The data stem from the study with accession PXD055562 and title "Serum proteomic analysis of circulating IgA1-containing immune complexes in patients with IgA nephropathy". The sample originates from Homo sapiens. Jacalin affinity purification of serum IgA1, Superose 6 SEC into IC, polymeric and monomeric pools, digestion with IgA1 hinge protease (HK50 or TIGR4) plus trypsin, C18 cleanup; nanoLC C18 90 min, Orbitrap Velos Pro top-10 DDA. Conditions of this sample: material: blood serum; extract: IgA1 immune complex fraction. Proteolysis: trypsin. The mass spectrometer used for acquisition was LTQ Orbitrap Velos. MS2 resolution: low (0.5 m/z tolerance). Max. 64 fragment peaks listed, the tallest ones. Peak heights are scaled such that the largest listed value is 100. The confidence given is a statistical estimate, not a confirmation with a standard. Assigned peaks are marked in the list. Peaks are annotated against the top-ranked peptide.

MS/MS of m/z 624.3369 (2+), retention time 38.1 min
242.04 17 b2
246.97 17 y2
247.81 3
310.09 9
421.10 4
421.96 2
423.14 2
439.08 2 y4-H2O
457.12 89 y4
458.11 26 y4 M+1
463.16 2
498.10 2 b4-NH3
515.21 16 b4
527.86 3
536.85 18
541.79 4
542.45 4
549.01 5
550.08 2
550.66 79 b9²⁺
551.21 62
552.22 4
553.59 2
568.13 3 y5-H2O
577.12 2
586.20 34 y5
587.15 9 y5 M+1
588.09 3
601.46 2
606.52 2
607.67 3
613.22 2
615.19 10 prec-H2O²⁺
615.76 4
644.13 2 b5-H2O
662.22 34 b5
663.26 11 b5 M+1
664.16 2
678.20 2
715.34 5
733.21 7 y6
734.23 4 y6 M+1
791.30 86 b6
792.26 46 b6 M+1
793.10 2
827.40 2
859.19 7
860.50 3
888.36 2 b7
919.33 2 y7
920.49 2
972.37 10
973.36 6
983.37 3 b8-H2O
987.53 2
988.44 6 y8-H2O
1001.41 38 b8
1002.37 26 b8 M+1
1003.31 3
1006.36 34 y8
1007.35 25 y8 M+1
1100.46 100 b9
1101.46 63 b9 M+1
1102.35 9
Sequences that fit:
1. LKSWFEPLVE - 0.99
Calculated mass: 1246.6598 Da
Error: -0.4 ppm
Backbone bonds with an ion: 8 of 9
Organism: Homo sapiens
Precursor neutral mass: 1246.659 Da
Stretches of unproven order: L1-K2